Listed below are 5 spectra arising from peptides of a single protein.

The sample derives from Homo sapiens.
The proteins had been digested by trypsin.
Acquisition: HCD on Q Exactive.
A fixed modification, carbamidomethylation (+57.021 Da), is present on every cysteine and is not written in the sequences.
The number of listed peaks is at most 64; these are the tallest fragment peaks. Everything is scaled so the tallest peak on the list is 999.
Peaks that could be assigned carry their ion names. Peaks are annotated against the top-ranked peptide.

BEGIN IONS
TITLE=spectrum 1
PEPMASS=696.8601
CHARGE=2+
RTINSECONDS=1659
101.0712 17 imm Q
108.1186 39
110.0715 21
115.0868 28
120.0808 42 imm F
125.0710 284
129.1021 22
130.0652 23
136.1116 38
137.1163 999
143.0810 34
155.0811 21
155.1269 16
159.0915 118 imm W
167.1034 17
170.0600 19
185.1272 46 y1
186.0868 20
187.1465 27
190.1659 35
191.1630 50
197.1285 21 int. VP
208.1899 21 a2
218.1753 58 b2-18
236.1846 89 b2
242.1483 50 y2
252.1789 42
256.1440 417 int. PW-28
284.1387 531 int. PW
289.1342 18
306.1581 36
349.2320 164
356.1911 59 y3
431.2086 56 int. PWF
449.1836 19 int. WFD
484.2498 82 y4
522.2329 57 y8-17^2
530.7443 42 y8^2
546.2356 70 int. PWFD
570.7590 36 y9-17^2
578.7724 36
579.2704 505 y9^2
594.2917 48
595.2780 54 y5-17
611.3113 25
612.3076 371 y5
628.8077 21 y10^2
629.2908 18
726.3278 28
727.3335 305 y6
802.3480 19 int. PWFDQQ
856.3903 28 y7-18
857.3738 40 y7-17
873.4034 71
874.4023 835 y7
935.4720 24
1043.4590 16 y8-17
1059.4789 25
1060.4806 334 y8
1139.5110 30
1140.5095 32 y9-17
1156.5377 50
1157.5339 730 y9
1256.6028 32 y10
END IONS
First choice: K(+8)VPWFDQQNGR(+10)
Reliability: high

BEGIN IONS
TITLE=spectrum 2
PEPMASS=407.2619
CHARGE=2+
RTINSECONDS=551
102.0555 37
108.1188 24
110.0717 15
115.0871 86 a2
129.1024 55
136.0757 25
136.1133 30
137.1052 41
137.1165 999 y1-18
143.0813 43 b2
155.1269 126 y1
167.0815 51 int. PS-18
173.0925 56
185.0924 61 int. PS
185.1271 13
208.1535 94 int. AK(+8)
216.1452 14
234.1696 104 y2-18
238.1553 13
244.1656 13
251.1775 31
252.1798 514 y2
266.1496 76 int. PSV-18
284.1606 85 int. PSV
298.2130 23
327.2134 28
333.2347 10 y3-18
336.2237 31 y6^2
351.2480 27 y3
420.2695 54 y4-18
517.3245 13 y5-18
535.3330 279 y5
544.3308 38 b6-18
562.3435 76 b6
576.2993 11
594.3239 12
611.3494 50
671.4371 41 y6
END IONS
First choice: AAK(+8)PSVPK(+8)
Reliability: high

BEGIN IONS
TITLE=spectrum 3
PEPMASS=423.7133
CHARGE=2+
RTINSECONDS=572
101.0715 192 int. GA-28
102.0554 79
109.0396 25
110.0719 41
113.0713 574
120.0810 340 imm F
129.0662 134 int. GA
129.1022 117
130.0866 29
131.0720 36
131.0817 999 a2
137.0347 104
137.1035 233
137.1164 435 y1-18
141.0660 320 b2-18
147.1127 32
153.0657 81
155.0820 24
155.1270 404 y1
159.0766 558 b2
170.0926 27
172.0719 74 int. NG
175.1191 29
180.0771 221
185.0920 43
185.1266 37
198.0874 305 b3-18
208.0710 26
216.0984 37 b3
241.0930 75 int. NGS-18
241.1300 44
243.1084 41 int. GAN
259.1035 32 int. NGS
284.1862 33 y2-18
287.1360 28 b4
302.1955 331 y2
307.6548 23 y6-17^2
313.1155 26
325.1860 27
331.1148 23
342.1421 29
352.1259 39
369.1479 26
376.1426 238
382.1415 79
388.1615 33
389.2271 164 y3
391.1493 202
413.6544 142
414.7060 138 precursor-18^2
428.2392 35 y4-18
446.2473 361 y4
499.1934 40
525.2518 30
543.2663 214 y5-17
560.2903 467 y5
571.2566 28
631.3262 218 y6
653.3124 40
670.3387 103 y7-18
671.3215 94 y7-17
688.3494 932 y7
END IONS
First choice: GTGANGSFK(+8)
Reliability: high

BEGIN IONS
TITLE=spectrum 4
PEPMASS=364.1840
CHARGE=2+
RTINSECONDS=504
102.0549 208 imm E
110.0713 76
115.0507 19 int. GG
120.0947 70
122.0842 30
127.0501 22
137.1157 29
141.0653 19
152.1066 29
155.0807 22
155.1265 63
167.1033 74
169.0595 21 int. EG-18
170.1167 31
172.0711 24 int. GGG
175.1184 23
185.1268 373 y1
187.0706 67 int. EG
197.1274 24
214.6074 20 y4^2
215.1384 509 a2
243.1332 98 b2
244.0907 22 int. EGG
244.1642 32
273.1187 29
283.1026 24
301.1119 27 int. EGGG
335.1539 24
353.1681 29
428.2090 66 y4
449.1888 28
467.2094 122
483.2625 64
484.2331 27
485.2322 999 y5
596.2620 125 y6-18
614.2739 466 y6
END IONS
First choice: LEGGGER(+10)
Reliability: fairly high

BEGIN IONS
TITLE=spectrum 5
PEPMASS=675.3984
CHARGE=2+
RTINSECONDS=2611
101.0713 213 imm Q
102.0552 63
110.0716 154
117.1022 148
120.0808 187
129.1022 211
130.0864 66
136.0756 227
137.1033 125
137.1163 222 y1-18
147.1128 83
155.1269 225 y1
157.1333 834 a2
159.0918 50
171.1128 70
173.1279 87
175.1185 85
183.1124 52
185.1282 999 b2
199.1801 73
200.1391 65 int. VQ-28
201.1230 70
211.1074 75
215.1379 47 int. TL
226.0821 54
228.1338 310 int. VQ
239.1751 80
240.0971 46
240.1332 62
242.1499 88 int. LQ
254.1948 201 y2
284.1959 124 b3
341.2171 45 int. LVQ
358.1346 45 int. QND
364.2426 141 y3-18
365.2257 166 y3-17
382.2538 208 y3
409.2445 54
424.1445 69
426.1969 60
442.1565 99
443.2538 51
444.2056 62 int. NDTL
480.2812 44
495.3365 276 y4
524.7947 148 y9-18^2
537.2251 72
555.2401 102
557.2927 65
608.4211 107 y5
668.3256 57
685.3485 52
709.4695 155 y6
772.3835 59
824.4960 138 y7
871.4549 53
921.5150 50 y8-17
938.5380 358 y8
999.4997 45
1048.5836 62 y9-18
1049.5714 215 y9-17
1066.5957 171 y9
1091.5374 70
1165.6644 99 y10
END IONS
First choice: ALVQNDTLLQVK(+8)
Reliability: high

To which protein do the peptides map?
Histone H1.10 (H1-10, Q92522).

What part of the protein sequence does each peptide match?
KVPWFDQQNGR (76-86), ALVQNDTLLQVK (95-106), GTGANGSFK (107-115), LEGGGER (121-127), AAKPSVPK (200-207).

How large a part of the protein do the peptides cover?
47 of 213 residues (22%).